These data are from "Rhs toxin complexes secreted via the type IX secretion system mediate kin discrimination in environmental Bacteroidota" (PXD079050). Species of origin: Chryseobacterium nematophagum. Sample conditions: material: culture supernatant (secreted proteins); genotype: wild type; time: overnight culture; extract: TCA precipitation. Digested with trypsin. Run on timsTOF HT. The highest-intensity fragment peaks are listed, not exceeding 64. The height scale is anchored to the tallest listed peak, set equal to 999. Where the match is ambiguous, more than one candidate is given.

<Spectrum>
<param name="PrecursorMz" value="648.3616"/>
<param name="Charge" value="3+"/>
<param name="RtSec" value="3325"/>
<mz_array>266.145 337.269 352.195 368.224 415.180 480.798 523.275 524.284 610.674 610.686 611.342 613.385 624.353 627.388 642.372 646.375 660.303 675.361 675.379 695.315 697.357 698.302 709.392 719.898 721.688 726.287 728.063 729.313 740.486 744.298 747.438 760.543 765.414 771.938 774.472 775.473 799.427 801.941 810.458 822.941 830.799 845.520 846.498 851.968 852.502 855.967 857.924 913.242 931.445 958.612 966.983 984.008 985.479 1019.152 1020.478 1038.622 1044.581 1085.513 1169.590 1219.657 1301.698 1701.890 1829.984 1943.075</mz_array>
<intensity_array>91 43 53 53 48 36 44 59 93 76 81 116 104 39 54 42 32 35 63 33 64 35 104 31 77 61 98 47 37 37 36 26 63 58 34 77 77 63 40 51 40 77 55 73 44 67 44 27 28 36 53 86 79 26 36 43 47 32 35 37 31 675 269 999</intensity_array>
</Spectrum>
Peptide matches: {"IKGDN[Deamidated]IDN[Deamidated]ILAKIEAVSK": "55%"}
Observed mass: 1942.063 Da
Fragment matches: 642.372 is y12-H2O++; 646.375 is y6+; 765.414 is y14++; 774.472 is y7+; 822.941 is y15++; 845.520 is y8+; 958.612 is y9+; 985.479 is b9+; 1169.590 is b11+; 1701.890 is y16+; 1829.984 is y17+; 1943.075 is parent+